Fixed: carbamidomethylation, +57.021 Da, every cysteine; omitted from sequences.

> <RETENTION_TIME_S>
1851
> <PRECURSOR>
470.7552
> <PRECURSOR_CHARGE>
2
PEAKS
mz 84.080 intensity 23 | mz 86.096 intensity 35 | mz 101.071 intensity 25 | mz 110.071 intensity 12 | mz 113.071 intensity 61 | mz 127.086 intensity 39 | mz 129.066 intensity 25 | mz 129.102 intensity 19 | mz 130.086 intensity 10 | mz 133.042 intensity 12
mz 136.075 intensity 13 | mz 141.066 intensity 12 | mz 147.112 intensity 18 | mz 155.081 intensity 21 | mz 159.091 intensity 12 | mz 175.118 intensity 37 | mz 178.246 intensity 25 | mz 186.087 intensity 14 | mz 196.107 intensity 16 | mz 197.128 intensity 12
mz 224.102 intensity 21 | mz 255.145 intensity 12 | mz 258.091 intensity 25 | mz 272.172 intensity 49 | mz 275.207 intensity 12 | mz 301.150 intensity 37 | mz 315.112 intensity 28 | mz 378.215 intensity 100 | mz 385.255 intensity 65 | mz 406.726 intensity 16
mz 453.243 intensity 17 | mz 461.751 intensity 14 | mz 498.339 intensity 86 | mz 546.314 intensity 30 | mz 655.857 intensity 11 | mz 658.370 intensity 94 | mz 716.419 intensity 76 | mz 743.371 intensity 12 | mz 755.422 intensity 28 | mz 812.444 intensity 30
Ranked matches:
1. GAGPCILPR [99%]
Modified residues: only the fixed ones | Molecular formula: C40H69N13O11S | Intensity explained: 63% | Bond coverage: 7 of 8 | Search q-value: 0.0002 | Source protein: Phosphoserine aminotransferase (serC, A0A2D3L5L3) | Protein positions: 7-15 | Observed mass: 939.496 Da | Peptide ends: one end was not made by the enzyme
Peak identities: Imm-L/I (86.096) | a2 (101.071) | internal-GP-28 (127.086) | b2 (129.066) | Imm-C(cam) (133.042) | internal-GP (155.081) | y1 (175.118) | b3 (186.087) | y2-17 (255.145) | internal-PC (258.091) | y2 (272.172) | internal-GPC (315.112) | y6(2+) (378.215) | y3 (385.255) | y7(2+) (406.726) | precursor-18(2+) (461.751) | y4 (498.339) | y5 (658.370) | y6 (755.422) | y7 (812.444)

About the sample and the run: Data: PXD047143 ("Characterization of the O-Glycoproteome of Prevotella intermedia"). Species: Prevotella intermedia ATCC 25611 = DSM 20706. Sample conditions: strain: ATCC 25611. The proteins were cleaved with trypsin. Instrument of acquisition: Orbitrap Fusion Lumos.